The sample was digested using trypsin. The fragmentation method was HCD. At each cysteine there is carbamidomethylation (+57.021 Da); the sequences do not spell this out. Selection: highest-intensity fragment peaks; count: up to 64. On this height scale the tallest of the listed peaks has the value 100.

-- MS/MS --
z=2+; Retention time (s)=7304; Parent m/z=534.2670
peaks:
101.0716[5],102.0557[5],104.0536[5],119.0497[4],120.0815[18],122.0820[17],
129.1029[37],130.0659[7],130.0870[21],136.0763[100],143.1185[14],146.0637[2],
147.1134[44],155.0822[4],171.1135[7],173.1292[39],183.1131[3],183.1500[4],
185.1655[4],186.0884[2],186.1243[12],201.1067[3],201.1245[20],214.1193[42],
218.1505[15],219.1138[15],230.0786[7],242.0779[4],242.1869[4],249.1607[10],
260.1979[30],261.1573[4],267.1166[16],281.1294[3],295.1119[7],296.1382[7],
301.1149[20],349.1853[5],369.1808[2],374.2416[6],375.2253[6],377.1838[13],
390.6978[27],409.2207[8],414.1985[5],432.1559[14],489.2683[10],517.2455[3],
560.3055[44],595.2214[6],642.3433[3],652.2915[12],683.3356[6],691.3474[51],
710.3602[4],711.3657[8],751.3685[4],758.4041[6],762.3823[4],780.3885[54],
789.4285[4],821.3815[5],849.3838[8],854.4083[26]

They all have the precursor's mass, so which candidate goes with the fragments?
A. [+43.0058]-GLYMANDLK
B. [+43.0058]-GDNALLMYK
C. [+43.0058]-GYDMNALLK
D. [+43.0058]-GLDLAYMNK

[+43.0058]-GLYMANDLK, option A. Count the b and y ions that match: 9 for A, 1 for B, 2 for C and 4 for D.

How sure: 0.99
Fragment assignments: imm. Y (136.0763); y6 (691.3474); y1 (147.1134); y5 (560.3055); b2 (214.1193); y1-H2O (129.1029); y2 (260.1979); y7 (854.4083); y1-NH3 (130.0870); int AND (301.1149); int YM-CO (267.1166); int MAND (432.1559); b3 (377.1838); a2 (186.1243); y4 (489.2683); int ND (230.0786); int YM (295.1119); y3 (375.2253); imm. M (104.0536); a3 (349.1853); int ANDL (414.1985); y2-H2O (242.1869); int AN (186.0884)